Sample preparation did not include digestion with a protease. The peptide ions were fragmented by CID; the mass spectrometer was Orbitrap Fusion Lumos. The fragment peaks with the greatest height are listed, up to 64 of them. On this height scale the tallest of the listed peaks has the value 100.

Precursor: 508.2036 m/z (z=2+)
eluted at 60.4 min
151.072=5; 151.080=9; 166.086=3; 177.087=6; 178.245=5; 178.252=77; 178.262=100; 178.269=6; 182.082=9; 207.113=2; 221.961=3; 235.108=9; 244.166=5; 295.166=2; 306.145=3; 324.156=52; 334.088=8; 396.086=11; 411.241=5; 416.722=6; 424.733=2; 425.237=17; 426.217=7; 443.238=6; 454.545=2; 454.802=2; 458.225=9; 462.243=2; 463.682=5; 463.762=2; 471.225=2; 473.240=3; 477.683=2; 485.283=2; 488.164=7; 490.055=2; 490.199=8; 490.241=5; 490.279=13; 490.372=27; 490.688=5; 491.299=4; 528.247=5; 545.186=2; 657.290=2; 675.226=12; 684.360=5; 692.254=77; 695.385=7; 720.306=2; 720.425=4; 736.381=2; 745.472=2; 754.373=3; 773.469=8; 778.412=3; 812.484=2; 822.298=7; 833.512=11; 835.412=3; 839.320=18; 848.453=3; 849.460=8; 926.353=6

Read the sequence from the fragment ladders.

Precursor: m/z 508.2036; charge: 2+; neutral mass: 1014.393 Da.

From a start of water plus a proton (19.018), the y ions read from the C-terminal end:
y2 177.087: +158.069 = tentatively A + S, or G + T, order unknown
y3 324.156: +147.069 = F
y4 471.225: +147.069 = F
y5 528.247: +57.022 = G
y6 657.290: +129.043 = E
Subtract the last y ion from the whole peptide (MH+): 358.11 = residues not identified by this step

b series, reading in from the N-terminus, initial value a proton (1.007):
b ion 488.164: +487.157 = residues not identified by this step
b ion 545.186: +57.022 = G
b ion 692.254: +147.068 = F
b ion 839.320: +147.066 = F
b ion 926.353: +87.033 = S
The gap from the last b ion to the whole peptide (MH+, less water) is 71.04, which corresponds to A

Partial sequence: {358.11}EGFFSA.

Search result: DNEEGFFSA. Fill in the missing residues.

DNE weighs 358.112, for the gap of 358.11.
Whole peptide: calculated 1014.393 Da, measured 1014.393.

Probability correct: 99%
Peaks accounted for:
177.087  y2
306.145  y3-H2O
324.156  y3
471.225  y4
488.164  b4
528.247  y5
545.186  b5
657.290  y6
675.226  b6-NH3
692.254  b6
822.298  b7-NH3
839.320  b7
926.353  b8